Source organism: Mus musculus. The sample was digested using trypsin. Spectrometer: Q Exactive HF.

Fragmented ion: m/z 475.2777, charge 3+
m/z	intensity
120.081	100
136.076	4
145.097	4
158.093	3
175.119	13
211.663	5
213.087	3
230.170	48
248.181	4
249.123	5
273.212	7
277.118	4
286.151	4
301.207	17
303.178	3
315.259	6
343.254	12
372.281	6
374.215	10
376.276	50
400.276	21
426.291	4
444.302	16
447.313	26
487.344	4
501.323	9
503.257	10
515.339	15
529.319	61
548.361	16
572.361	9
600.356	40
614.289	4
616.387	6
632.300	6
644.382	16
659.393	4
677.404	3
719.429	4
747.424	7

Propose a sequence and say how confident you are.
(tmt)-AVEAFETAK(tmt)
Match probability: 0.99

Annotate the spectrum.
120.08 immonium F
230.17 whole tag
249.12 internal FE-CO
273.21 a1
277.12 internal FE
301.21 b1
372.28 a2
376.28 y1
400.28 b2
447.31 y2
501.32 a3
529.32 b3
548.36 y3
572.36 a4
600.36 b4
659.39 y4-H2O
677.40 y4
719.43 a5
747.42 b5

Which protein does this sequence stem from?
Sorbitol dehydrogenase (Sord, Q64442), residues 331 to 339.

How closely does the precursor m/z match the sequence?
A theoretical m/z of 475.2781 puts the error at -0.8 ppm.

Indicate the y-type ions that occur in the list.
y1, y2, y3 and y4.

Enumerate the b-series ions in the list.
b1, b2, b3, b4 and b5.